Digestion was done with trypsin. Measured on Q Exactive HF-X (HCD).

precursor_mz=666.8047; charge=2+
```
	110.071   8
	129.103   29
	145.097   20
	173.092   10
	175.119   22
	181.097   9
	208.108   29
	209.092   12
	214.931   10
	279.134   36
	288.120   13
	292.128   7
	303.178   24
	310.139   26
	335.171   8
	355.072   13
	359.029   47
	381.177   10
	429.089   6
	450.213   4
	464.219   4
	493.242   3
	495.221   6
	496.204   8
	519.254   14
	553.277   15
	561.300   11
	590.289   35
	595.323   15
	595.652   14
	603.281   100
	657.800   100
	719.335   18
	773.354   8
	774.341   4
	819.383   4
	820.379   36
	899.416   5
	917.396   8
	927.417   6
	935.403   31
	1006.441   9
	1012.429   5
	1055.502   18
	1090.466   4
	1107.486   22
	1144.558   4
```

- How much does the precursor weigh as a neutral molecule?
  The value is 1331.595 Da, the product of (m/z − 1.00728) and 2.

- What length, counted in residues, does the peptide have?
  It has 12 residues.

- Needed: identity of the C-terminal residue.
  Arginine, written R.

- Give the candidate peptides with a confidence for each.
  QPTADTEASEQR
Est. probability: 99%

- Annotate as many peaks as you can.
  p-H2O^2 657.800
y7 820.379
y5 590.289
y8 935.403
b2-H2O 208.108
b3-NH3 310.139
y2 303.178
y10 1107.486
y1 175.119
int(TA-CO) 145.097
y6 719.335
y4 519.254
int(TAD) 288.120
b2-NH3 209.092
int(TA) 173.092
b4-NH3 381.177
y9 1006.441
b5-NH3 496.204
y8-H2O 917.396
b5-H2O 495.221
b10-H2O 1012.429
y10-NH3 1090.466

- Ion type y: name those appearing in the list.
  y1, y2, y4, y5, y6, y7, y8, y9 and y10.